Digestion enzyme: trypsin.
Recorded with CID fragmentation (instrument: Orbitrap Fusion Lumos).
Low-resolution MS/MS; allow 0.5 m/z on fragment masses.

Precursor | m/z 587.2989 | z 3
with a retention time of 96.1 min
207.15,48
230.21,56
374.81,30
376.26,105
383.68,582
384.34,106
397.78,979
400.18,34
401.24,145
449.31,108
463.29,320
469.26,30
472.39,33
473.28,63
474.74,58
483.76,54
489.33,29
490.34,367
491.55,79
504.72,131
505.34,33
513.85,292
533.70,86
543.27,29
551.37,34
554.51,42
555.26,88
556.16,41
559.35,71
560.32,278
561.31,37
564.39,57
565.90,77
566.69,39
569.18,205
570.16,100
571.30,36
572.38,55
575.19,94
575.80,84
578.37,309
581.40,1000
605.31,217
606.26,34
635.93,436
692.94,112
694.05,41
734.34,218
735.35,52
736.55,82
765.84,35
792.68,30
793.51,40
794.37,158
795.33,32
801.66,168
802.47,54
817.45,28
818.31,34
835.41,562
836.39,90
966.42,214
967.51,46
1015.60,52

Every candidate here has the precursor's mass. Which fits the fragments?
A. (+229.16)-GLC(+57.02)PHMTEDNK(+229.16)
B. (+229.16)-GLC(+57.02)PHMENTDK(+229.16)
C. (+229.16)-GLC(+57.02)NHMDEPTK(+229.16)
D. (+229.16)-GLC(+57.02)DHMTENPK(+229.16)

Result: A, (+229.16)-GLC(+57.02)PHMTEDNK(+229.16).

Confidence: high, 99%
Annotated peaks: 376.26 = y1 | 490.34 = y2 | 605.31 = y3 | 734.34 = y4 | 835.41 = y5 | 966.42 = y6 | 483.76 = y6²⁺ | 401.24 = y8³⁺ | 400.18 = b2 | 560.32 = b3 | 794.37 = b5 | 397.78 = b5²⁺ | 463.29 = b6²⁺ | 513.85 = b7²⁺ | 578.37 = b8²⁺ | 635.93 = b9²⁺ | 692.94 = b10²⁺ | 473.28 = y2-NH3 | 504.72 = b7-H2O²⁺ | 569.18 = b8-H2O²⁺ | 581.40 = precursor-H2O³⁺ | 561.31 = b3 13C | 606.26 = y3 13C | 735.35 = y4 13C | 795.33 = b5 13C | 836.39 = y5 13C | 967.51 = y6 13C